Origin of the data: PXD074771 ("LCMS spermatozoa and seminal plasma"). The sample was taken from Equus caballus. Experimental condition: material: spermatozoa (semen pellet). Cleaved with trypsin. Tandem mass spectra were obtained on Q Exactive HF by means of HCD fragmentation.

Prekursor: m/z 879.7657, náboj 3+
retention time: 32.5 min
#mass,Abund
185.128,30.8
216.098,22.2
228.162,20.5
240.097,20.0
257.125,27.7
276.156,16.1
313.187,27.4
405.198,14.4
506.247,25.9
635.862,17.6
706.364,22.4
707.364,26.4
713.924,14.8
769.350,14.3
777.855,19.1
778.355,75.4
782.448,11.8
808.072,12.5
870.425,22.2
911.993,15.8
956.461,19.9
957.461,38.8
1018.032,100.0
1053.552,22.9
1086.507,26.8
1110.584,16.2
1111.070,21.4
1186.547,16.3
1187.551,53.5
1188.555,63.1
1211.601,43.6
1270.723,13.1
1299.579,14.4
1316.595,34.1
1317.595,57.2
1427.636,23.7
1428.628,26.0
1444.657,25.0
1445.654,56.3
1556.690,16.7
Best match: SQNSN[Deamidated]APDC[Carbamidomethyl]VHRPPEGYLAVAVVR
Probability: 0.60
Next best: SQN[Deamidated]SNAPDC[Carbamidomethyl]VHRPPEGYLAVAVVR (prob. 0.30)
The doubt is over which residue is modified.
Source protein: Lactotransferrin (LTF, O77811); Taxon: Equus caballus; Precursor neutral mass: 2636.275 Da
Labelled peaks for the leading candidate:
ion	m/z
y18++	1018.032
y22++	1211.601
y19++	1053.552
b2	216.098
y20++	1111.070
y12++	635.862
y16++	911.993
y13++	713.924
y12	1270.723
y22+++	808.072
y14++	782.448